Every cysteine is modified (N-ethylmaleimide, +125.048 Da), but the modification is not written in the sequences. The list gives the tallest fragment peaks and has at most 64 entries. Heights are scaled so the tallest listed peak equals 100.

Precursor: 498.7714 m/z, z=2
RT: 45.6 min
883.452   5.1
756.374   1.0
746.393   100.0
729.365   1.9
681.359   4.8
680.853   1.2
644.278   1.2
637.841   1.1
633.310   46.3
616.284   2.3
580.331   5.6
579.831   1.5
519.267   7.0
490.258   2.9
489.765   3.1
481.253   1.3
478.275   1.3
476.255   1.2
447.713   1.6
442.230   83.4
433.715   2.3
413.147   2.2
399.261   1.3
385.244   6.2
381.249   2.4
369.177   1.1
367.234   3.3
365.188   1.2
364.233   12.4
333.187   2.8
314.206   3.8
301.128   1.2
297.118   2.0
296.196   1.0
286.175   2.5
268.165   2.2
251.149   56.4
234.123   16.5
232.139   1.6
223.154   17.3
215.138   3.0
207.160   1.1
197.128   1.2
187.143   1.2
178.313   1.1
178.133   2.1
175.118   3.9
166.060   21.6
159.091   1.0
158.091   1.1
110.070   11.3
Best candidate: IHINWTGR
Estimated confidence: 99%
Mods: none
Chemical formula: C45H69N15O11
Error: -1.9 ppm
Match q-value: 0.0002
Precursor neutral mass: 995.528 Da
Assignments: 110.070 imm(H); 158.091 y1-NH3+; 159.091 imm(W); 175.118 y1+; 223.154 a2+; 232.139 y2+; 251.149 b2+; 301.128 internal-NW; 333.187 y3+; 364.233 b3+; 365.188 y6-NH3++; 433.715 y7-NH3++; 442.230 y7++; 478.275 b4+; 489.765 p-H2O++; 490.258 p-NH3++; 519.267 y4+; 616.284 y5-NH3+; 633.310 y5+; 729.365 y6-NH3+; 746.393 y6+; 883.452 y7+

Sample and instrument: Species in the dataset: Yarrowia lipolytica and Rhodotorula toruloides. The sample: strain: IFO0880; material: cells; method: label-free data-dependent acquisition, Orbitrap Fusion Lumos. Digestion was done with trypsin. Peptide fragmentation: HCD.